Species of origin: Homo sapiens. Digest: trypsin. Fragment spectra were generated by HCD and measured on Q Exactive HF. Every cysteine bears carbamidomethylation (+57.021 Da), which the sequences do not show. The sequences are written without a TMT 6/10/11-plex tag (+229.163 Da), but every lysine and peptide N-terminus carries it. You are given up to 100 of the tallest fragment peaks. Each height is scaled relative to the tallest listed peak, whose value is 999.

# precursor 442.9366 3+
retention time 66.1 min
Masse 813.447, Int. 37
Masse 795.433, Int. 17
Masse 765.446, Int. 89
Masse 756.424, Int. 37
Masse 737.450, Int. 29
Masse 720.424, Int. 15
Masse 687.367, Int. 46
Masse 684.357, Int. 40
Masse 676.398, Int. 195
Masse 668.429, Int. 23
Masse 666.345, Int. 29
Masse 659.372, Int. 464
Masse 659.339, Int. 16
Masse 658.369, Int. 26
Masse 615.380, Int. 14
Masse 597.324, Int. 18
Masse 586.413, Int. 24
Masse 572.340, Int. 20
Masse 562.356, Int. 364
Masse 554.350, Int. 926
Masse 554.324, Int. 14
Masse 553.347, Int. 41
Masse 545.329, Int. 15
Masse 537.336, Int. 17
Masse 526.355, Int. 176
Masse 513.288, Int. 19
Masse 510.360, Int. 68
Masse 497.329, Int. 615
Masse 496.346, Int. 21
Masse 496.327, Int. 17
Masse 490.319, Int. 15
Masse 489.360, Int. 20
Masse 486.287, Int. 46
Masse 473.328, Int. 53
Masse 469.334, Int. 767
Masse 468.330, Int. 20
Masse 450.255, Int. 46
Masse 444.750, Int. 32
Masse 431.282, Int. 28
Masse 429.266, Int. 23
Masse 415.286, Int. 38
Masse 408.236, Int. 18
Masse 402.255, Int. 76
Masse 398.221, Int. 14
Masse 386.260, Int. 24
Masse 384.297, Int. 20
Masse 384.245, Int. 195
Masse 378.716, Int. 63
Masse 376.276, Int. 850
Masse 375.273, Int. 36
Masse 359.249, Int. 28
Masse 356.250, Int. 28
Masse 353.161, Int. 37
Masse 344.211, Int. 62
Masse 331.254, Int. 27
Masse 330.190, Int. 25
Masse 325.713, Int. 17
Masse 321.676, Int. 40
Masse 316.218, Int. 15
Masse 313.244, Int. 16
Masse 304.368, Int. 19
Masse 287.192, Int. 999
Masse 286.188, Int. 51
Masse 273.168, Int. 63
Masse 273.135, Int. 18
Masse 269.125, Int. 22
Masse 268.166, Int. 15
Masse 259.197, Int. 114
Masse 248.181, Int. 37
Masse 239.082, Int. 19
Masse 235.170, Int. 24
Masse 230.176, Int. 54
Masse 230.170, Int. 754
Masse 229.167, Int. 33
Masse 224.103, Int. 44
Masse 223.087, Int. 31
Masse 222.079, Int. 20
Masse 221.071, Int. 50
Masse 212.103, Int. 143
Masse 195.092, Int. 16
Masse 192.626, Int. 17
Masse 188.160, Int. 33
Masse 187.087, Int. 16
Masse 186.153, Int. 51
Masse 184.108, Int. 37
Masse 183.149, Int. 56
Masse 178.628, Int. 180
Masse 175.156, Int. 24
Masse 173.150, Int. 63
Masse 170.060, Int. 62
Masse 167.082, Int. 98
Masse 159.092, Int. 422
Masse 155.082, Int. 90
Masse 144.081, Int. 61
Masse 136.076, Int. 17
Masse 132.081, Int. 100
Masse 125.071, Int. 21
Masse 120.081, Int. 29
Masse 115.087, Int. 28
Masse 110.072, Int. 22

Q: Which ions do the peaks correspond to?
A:
376.276  y1
562.356  y2
676.398  y3
287.192  b1
384.245  b2
497.329  b3
554.350  b4
765.446  b6
359.249  y1-NH3
545.329  y2-NH3
273.168  y2-NH3(2+)
659.372  y3-NH3
330.190  y3-NH3(2+)
756.424  y4-NH3
378.716  y4-NH3(2+)
813.447  y5-NH3
259.197  a1
356.250  a2
469.334  a3
526.355  a4
737.450  a6
155.082  internal GP
184.108  internal PN-CO
212.103  internal PN
268.166  internal PLG
269.125  internal GPN
159.092  imm. W
230.170  cleaved tag

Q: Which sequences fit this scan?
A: GPLGPNWK [0.99]

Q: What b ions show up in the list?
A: b1, b2, b3, b4 and b6.

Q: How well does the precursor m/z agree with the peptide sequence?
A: theoretical_mz=442.9360; error=+1.4 ppm.

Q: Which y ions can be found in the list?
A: y1, y2 and y3.